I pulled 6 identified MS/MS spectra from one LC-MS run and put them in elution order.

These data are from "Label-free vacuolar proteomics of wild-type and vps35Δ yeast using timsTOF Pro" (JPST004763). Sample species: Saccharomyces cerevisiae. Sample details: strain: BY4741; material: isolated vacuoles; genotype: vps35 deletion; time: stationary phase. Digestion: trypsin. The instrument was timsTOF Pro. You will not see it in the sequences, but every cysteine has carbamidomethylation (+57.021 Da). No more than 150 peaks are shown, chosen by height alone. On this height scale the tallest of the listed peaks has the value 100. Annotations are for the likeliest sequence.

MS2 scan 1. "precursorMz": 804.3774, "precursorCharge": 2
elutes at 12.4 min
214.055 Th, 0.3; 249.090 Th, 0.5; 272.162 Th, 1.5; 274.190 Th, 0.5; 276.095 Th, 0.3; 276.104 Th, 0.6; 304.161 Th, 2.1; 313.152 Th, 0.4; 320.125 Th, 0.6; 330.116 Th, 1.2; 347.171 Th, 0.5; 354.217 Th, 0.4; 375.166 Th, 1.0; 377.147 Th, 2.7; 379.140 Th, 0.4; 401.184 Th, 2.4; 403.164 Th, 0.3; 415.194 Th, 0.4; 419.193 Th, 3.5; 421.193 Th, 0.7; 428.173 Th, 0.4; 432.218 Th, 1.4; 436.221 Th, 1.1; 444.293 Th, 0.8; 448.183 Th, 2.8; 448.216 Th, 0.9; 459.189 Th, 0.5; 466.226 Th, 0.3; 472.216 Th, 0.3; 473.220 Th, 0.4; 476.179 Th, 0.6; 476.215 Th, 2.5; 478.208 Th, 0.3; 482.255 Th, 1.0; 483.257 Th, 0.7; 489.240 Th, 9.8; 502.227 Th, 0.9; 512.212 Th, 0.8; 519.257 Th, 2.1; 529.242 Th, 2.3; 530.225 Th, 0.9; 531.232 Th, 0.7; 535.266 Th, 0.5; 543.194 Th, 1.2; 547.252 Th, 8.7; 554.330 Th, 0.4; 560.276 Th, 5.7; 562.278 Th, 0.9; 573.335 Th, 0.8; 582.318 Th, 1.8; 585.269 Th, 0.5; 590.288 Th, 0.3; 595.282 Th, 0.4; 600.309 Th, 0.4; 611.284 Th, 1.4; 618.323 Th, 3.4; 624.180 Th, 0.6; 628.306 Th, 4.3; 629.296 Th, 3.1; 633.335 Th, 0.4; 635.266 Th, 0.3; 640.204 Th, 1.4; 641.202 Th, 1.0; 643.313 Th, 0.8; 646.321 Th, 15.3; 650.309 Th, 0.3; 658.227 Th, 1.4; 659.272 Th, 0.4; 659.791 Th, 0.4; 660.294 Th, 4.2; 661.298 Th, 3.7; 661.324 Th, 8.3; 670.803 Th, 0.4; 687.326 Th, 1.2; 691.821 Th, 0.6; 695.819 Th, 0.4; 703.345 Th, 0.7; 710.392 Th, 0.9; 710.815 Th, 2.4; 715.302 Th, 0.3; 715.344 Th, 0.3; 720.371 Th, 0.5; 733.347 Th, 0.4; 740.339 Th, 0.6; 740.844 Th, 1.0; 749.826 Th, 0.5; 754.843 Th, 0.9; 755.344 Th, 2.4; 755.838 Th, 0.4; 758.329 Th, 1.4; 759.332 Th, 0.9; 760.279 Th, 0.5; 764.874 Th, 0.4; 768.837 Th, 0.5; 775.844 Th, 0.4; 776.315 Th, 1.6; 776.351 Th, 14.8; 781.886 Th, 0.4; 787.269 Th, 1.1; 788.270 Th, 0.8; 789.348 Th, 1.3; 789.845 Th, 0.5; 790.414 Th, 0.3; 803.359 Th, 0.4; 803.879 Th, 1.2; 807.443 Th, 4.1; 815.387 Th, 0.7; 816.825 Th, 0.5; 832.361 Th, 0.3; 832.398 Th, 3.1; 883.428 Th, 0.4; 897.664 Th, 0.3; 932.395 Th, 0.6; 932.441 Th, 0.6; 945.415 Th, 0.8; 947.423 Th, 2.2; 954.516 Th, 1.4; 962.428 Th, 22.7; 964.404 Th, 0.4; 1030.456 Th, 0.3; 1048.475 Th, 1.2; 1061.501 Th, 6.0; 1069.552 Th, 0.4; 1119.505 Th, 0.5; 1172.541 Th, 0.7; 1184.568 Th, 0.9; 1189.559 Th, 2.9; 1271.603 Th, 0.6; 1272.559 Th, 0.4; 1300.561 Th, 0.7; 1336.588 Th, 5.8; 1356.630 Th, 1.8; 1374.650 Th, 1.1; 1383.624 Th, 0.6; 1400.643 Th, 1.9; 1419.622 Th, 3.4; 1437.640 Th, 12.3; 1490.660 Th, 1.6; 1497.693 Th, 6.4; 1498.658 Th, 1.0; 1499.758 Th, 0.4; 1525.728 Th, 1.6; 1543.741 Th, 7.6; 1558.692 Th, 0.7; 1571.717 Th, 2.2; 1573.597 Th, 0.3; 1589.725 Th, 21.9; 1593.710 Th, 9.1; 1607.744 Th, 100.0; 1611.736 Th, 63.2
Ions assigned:
304.16  y2
432.22  y3
489.24  y4
560.28  y5
661.32  y6
776.35  y7
962.43  y8
1061.50  y9
1189.56  y10
595.28  y10^2
1336.59  y11
1437.64  y12
754.84  y13^2
272.16  b3
419.19  b4
547.25  b5
646.32  b6
832.40  b7
947.42  b8
1048.48  b9
1119.51  b10
415.19  y3-NH3
472.22  y4-NH3
643.31  y6-H2O
659.79  y11-H2O^2
1419.62  y12-H2O
710.82  y12-NH3^2
1490.66  y13-H2O
401.18  b4-H2O
483.26  b5-CH4SO
529.24  b5-H2O
530.23  b5-NH3
628.31  b6-H2O
629.30  b6-NH3
883.43  b8-CH4SO
1030.46  b9-H2O
519.26  a5
618.32  a6
1607.74  precursor
320.13  int ATM(ox)
375.17  int M(ox)QV
377.15  int TM(ox)Q
448.18  int ATM(ox)Q
476.22  int TM(ox)QV
502.23  int VWDT
531.23  b5-NH3 isotope
Interpretation: VATM(ox)QVWDTAGQER
ID confidence: firm

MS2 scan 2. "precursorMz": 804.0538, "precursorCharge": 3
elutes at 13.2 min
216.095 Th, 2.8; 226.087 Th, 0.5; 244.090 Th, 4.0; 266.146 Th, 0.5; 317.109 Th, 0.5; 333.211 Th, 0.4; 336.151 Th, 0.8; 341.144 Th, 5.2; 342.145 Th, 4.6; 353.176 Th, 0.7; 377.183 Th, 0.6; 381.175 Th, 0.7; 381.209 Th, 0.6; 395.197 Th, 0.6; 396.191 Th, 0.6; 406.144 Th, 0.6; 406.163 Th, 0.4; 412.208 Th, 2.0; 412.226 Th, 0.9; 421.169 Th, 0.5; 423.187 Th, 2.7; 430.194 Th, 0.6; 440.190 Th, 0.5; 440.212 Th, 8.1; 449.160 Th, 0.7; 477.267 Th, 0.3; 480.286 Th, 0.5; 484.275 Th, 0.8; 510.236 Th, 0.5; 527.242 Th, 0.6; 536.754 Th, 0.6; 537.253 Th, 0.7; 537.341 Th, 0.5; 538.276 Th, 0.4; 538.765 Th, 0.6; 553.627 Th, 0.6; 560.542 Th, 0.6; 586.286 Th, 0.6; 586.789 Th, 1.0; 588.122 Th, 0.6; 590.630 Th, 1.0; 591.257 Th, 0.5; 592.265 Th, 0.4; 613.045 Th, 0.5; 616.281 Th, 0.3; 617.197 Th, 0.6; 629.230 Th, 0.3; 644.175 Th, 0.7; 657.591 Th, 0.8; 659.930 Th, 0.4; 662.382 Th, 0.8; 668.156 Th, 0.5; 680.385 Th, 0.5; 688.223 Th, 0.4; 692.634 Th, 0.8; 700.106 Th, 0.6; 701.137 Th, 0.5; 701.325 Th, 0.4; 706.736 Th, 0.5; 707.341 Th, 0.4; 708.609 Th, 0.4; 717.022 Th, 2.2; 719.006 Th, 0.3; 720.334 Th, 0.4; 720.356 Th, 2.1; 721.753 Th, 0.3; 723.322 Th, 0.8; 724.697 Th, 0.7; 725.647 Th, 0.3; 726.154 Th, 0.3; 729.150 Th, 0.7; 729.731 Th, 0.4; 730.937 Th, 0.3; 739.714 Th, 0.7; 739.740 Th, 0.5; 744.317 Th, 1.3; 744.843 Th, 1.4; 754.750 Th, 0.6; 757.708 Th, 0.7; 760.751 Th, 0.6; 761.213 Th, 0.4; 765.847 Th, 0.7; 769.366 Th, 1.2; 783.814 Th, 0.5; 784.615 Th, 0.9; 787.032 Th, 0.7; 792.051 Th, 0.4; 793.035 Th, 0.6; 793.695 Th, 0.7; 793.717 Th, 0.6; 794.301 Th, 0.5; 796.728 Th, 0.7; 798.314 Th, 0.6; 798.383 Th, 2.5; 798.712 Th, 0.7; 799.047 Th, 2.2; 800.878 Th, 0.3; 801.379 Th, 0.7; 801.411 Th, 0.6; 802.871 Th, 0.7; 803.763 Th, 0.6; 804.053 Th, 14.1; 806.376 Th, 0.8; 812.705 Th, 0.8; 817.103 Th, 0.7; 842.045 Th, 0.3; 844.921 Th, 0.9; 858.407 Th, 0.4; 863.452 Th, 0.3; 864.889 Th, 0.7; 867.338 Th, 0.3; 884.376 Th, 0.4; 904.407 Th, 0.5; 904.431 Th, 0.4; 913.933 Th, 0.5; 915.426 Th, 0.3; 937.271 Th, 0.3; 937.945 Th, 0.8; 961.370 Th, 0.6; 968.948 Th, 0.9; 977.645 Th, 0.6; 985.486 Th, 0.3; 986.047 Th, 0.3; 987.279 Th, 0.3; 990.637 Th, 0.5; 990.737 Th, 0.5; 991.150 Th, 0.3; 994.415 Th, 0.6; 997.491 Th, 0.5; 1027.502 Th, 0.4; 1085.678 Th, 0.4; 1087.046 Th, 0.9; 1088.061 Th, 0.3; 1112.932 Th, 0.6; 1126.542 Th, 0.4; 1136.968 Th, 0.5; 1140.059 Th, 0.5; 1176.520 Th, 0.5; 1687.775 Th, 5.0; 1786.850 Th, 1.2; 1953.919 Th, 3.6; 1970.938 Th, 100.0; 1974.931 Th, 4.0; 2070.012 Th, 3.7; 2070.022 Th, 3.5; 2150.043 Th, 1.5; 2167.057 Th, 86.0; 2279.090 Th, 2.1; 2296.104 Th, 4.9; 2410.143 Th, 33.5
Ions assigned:
333.21  y3
477.27  y5
720.36  y7
536.75  y10^2
586.29  y11^2
800.88  y15^2
1687.78  y16
1786.85  y17
1970.94  y19
2070.01  y20
2167.06  y21
2296.10  y22
244.09  b2
341.14  b3
440.21  b4
1953.92  y19-NH3
2150.04  y21-NH3
2279.09  y22-NH3
423.19  b4-NH3
216.10  a2
798.38  precursor-NH3^3
804.05  precursor^3
2410.14  precursor
317.11  int SND
430.19  int ISND
484.28  int PSVSI
537.25  y10^2 isotope
798.71  precursor-NH3^3 isotope
Interpretation: NEPVPSVSISNDVNTHNEGSSVK
ID confidence: good

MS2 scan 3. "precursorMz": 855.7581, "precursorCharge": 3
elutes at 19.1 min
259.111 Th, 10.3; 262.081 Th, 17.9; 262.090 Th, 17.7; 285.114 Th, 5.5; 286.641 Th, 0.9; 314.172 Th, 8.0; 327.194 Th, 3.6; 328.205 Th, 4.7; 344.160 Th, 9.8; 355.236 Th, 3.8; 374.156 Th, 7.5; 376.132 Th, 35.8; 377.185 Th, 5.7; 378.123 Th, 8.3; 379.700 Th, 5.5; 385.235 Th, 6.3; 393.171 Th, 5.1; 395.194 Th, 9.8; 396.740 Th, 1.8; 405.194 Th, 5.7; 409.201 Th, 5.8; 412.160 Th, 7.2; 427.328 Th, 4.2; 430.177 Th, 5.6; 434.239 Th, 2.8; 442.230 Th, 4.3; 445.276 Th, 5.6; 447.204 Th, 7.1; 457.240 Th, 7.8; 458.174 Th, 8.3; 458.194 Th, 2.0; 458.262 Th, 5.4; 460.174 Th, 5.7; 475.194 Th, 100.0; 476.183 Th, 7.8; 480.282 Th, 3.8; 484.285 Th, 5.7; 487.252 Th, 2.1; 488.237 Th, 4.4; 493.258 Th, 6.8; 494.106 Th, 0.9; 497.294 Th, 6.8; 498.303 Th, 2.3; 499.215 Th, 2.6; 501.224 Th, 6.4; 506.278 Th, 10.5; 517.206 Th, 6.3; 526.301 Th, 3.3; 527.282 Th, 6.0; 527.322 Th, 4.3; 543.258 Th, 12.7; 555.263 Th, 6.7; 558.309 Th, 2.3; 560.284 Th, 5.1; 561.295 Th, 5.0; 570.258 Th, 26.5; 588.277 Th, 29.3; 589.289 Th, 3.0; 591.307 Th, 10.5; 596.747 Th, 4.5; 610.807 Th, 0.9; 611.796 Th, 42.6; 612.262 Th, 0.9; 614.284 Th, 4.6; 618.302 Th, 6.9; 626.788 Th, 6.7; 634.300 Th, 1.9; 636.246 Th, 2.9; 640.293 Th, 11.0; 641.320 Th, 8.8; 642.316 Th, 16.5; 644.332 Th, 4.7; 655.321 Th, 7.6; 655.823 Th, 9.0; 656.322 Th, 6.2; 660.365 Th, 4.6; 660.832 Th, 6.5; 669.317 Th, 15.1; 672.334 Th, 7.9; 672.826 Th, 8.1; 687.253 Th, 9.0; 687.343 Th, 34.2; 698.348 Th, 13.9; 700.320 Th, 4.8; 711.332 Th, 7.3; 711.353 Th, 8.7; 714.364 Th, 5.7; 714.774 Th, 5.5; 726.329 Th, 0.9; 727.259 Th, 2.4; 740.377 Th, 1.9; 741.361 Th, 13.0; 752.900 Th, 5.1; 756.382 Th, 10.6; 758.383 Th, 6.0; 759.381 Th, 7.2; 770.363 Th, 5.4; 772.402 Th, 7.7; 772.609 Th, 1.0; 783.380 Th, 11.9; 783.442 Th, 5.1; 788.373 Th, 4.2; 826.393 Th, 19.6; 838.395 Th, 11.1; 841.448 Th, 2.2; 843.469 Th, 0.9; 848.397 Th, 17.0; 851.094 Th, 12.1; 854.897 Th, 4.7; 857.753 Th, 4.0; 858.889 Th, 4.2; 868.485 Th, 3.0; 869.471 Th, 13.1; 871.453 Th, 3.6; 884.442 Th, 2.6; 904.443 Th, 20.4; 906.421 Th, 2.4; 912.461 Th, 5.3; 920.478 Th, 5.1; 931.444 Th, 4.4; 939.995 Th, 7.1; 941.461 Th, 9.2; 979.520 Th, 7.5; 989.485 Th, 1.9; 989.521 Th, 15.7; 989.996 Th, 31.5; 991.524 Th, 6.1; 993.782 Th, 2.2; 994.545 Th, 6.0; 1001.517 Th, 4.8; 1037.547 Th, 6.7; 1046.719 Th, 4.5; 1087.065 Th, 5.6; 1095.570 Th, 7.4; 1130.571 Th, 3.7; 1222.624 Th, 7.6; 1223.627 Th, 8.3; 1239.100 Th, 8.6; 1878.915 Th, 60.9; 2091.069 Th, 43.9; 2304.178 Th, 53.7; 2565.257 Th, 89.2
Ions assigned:
405.19  y3
641.32  y5
698.35  y6
826.39  y7
1222.62  y11
611.80  y11^2
655.32  y12^2
783.38  y14^2
904.44  y16^2
1878.92  y17
989.49  y18^2
2091.07  y19
1095.57  y20^2
2304.18  y21
262.09  b2
376.13  b3
475.19  b4
588.28  b5
687.34  b6
758.38  b7
871.45  b8
931.44  y17-NH3^2
1087.07  y20-NH3^2
1223.63  y22-H2O^2
458.17  b4-NH3
570.26  b5-H2O
740.38  b7-H2O
741.36  b7-NH3
447.20  a4
560.28  a5
843.47  a8
2565.26  precursor
314.17  int AIE
442.23  int AIEQ
655.82  y12^2 isotope
656.32  y12^2 2nd isotope
Interpretation: TCNVLVAIEQQSPDIAQGVHEEK
ID confidence: firm

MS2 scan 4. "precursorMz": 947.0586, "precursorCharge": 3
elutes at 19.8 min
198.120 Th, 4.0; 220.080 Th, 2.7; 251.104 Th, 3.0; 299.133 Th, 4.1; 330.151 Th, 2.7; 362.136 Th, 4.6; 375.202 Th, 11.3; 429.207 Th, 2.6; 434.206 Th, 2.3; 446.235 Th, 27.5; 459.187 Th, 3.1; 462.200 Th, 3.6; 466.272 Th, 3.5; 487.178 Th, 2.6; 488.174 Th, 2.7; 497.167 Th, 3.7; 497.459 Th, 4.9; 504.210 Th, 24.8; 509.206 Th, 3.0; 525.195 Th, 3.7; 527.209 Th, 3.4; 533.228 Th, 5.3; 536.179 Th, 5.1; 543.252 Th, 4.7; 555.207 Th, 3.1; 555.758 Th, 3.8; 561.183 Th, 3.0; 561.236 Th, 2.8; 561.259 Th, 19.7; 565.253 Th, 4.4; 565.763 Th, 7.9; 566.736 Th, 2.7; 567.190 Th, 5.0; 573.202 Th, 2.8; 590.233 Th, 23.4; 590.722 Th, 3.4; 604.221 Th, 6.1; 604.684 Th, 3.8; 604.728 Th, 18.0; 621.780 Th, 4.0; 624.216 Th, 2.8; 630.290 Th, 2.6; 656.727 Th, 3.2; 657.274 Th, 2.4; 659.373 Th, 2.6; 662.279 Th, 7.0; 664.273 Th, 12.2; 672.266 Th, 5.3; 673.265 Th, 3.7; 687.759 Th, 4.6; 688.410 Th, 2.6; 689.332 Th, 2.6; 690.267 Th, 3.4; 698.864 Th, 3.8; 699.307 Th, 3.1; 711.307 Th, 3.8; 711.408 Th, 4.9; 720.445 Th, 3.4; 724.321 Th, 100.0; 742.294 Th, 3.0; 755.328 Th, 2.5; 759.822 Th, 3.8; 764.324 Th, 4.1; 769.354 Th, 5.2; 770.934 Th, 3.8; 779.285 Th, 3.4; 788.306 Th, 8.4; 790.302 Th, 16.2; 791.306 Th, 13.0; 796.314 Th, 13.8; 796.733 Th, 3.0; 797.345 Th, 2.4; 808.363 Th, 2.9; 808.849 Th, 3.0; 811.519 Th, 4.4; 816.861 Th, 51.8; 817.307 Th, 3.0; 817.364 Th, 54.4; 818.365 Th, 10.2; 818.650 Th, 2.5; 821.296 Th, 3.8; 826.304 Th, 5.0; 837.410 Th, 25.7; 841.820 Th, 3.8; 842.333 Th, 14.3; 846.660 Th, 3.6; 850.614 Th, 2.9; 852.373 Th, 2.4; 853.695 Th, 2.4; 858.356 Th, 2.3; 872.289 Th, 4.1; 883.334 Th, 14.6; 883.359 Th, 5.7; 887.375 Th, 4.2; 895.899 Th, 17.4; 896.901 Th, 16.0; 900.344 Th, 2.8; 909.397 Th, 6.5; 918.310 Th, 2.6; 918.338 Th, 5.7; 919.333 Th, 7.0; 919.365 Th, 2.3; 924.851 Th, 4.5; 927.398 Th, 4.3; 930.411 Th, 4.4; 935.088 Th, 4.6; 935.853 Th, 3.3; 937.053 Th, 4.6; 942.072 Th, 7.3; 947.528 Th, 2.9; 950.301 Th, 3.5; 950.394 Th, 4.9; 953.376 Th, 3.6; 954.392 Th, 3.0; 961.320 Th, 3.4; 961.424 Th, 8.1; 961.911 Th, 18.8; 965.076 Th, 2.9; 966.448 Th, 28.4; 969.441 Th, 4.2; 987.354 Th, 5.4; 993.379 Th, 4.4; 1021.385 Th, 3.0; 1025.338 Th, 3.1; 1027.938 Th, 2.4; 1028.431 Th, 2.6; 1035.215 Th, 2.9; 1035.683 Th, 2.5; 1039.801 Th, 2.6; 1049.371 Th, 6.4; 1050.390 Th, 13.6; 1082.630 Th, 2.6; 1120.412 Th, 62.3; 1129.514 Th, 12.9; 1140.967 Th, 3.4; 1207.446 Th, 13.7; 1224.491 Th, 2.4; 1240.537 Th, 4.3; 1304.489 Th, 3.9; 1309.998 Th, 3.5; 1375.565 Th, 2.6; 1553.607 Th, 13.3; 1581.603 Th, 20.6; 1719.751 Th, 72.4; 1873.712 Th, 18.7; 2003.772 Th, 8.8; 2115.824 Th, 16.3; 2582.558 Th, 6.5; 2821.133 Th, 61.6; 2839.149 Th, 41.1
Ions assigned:
375.20  y3
446.24  y4
561.26  y5
724.32  y6
837.41  y7
966.45  y8
1129.51  y9
565.25  y9^2
711.31  y11^2
816.86  y13^2
1719.75  y14
895.90  y15^2
961.42  y16^2
509.21  b4
672.27  b5
918.34  b7
1049.37  b8
1120.41  b9
1207.45  b10
1304.49  b11
1581.60  b13
1873.71  b15
2115.82  b17
429.21  y4-NH3
543.25  y5-H2O
1240.54  y10-H2O
759.82  y12-NH3^2
808.36  y13-NH3^2
887.38  y15-NH3^2
1021.39  a8
1553.61  a13
2839.15  precursor
299.13  int SPN
462.20  int SPNY
504.21  int PNYE
573.20  int FM(ox)DY
796.31  int PNYEYE
673.27  b5 isotope
817.36  y13^2 isotope
Interpretation: VFM(ox)DYDMMASPNYEYEIYDANNK
ID confidence: good
Alternative assignments: VFMDYDM(ox)MASPNYEYEIYDANNK (speculative)
These differ only in where the modification sits.

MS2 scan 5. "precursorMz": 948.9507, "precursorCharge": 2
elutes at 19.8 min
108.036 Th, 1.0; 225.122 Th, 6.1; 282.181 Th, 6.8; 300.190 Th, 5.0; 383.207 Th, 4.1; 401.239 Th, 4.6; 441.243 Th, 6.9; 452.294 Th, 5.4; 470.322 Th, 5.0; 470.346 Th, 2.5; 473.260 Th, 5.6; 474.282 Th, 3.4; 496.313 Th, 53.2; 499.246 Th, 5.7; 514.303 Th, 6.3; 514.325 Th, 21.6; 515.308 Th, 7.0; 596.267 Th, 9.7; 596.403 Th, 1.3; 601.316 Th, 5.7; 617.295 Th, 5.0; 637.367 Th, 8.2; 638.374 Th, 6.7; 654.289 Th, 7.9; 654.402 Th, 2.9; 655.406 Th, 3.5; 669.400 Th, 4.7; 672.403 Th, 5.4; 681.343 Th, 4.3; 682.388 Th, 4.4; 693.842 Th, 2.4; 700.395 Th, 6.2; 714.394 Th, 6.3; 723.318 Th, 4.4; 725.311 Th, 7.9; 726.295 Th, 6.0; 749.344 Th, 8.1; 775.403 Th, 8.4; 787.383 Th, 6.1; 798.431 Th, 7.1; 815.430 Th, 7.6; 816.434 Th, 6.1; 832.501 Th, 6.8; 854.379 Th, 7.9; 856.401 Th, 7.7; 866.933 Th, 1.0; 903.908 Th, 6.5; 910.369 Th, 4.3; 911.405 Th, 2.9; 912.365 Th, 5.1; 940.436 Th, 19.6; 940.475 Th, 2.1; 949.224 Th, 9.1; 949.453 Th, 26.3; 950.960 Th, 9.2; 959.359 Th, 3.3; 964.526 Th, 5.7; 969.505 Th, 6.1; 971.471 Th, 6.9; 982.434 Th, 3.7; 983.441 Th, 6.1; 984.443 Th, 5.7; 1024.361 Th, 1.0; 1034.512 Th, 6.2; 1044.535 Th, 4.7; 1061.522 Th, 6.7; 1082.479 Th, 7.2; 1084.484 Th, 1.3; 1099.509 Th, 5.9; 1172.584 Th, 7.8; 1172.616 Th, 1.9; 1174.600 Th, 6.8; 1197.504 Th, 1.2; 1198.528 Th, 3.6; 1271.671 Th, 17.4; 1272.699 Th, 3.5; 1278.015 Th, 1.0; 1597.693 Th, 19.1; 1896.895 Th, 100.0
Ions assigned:
596.27  y4
725.31  y5
1082.48  y9
1197.50  y10
1597.69  y13
300.19  b3
401.24  b4
514.33  b5
700.40  b6
815.43  b7
1044.54  b10
1172.58  b11
282.18  b3-H2O
496.31  b5-H2O
682.39  b6-H2O
969.51  b9-H2O
672.40  a6
940.44  precursor-NH3^2
1896.90  precursor
514.30  int LTLW
816.43  b7 isotope
Interpretation: VSLTLWDTAGQEEYER
ID confidence: firm

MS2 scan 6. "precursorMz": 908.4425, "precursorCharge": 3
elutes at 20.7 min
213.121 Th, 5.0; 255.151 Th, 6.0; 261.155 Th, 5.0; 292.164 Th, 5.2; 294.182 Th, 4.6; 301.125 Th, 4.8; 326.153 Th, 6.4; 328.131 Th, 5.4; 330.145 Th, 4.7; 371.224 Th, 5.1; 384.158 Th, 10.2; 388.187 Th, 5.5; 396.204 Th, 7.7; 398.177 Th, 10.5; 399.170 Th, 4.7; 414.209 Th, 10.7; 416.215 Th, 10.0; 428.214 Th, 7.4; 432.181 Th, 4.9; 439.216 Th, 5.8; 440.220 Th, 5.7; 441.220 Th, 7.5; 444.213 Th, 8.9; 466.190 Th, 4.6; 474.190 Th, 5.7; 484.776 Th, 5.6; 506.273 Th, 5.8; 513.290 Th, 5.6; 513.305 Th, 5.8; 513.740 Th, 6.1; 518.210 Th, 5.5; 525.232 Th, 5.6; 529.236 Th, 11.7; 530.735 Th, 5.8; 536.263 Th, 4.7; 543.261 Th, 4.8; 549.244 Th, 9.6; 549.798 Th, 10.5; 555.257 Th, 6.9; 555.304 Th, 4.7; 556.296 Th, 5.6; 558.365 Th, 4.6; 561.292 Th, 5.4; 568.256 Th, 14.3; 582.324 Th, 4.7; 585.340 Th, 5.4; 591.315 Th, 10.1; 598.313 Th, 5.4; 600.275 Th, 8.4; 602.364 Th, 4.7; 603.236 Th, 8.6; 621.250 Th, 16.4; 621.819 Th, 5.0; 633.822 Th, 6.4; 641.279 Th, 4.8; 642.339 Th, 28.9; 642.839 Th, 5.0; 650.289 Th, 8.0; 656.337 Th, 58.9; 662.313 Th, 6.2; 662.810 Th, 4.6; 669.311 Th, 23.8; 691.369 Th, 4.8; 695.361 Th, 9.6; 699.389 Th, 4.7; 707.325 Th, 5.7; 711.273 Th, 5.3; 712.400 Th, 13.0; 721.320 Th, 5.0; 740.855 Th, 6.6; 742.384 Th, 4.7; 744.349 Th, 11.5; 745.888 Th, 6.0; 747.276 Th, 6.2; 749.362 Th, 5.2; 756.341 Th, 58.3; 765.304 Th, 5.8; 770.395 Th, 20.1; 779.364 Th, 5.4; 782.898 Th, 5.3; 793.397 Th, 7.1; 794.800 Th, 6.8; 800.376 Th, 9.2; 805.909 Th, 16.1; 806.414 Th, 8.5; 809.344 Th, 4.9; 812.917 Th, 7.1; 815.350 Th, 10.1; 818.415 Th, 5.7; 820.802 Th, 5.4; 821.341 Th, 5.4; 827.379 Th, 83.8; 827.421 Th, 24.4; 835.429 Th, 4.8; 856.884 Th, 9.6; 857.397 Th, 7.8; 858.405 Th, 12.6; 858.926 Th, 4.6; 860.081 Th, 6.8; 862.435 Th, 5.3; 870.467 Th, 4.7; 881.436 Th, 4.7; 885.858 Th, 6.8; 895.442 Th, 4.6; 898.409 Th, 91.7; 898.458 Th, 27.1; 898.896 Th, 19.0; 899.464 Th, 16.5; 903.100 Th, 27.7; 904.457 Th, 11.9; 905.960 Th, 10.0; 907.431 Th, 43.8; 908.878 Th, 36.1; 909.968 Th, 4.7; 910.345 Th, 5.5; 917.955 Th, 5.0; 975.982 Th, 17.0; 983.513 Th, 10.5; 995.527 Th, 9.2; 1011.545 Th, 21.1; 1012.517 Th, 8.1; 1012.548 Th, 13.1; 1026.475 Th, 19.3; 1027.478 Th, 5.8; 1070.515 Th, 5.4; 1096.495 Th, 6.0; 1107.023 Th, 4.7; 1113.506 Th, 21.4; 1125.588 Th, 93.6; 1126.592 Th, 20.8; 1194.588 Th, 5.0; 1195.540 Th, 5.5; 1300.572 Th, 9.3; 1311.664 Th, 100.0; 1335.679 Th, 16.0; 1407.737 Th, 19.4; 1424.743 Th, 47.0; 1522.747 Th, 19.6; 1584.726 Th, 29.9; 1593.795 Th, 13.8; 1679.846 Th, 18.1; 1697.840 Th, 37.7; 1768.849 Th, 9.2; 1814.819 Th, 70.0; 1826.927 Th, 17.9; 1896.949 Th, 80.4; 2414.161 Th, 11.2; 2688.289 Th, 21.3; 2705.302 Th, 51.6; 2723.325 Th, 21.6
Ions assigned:
439.22  y3
568.26  y4
669.31  y5
756.34  y6
827.38  y7
898.41  y8
1026.48  y9
513.74  y9^2
1113.51  y10
650.29  y12^2
856.88  y15^2
371.22  b3
513.31  b5
712.40  b7
827.42  b8
414.21  b8^2
898.46  b9
1011.55  b10
506.27  b10^2
1125.59  b11
1311.66  b12
656.34  b12^2
1424.74  b13
770.40  b14^2
805.91  b15^2
1697.84  b16
1896.95  b18
2414.16  b23
292.16  y2-H2O
326.15  y5-H2O^2
1096.50  y10-NH3
641.28  y12-H2O^2
213.12  b4-NH3^2
695.36  b7-NH3
881.44  b9-NH3
441.22  b9-NH3^2
1407.74  b13-NH3
1522.75  b14-NH3
1593.80  b15-NH3
1679.85  b16-H2O
904.46  b17-H2O^2
975.98  b19-NH3^2
870.47  a9
2723.33  precursor
428.21  int QDAI
529.24  int NWLD
806.41  b15^2 isotope
899.46  b9 isotope
1012.55  b10 isotope
1027.48  y9 isotope
1126.59  b11 isotope
Interpretation: KLEAAAQDAINWLDASQAASTEEYK
ID confidence: firm